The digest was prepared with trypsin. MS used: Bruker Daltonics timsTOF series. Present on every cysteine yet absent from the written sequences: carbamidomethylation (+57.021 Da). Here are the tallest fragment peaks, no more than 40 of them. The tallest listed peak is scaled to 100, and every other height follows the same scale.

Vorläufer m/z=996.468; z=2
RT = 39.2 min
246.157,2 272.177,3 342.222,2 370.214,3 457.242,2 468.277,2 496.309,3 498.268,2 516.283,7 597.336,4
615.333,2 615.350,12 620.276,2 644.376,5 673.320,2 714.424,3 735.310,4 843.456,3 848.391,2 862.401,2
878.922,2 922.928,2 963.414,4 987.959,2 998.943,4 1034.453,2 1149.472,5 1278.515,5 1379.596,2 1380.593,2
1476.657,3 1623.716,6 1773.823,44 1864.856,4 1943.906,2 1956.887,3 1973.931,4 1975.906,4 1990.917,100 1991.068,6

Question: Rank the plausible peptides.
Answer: FAPSLVVEDADIDEGMQR, probability 99%

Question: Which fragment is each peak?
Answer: 496.309 is internal-PSLVV, 498.268 is b5-H2O, 516.283 is b5, 597.336 is b6-H2O, 615.350 is b6, 620.276 is y5, 714.424 is b7, 735.310 is y6, 843.456 is b8, 848.391 is y7, 878.922 is y16-NH3++, 922.928 is y17++, 963.414 is y8, 987.959 is precursor-NH3++, 1034.453 is y9, 1149.472 is y10, 1278.515 is y11, 1476.657 is y13, 1773.823 is y16

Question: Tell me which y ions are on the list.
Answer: y5, y6, y7, y8, y9, y10, y11, y13, y16 and y17.

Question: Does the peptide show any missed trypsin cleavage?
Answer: Missed cleavages: none.

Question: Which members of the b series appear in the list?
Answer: b5, b6, b7 and b8.

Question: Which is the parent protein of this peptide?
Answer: Acetylornithine/succinyldiaminopimelate aminotransferase (argD, Q8X4S6, Escherichia coli), residues 378 to 395.